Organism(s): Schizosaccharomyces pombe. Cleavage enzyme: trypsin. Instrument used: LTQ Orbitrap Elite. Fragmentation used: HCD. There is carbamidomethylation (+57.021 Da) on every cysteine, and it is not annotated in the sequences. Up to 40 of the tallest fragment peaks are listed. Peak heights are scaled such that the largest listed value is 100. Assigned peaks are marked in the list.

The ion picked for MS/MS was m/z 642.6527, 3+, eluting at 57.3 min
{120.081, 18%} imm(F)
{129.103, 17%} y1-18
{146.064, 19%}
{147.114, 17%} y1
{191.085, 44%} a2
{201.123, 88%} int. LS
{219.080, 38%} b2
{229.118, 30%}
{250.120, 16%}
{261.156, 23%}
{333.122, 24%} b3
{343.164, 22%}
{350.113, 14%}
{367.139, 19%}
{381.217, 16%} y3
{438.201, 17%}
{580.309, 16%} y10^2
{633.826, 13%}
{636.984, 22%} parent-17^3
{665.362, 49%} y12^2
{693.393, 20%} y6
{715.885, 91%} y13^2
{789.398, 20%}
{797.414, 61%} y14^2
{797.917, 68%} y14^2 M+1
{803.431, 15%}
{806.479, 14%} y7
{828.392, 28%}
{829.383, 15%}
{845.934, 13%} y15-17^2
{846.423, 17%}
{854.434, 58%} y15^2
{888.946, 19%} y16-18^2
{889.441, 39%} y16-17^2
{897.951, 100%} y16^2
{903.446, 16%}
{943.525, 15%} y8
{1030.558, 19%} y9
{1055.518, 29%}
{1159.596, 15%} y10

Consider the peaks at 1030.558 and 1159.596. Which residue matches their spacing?
That is a gap of 129.038, so it matches glutamate (E) (residue mass 129.043).

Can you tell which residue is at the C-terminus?
Lysine (K).

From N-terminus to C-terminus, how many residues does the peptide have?
Its length is 17 residues.

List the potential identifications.
1. MSNYTGLESHLAQLSFK, probability 99%

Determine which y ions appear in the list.
y1, y3, y6, y7, y8, y9, y10, y12, y13, y14, y15 and y16.

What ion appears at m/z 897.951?
m/z 897.951 is due to y16^2, that is, the last 16 residues (SNYTGLESHLAQLSFK), charge 2+.

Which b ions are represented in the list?
b2 and b3.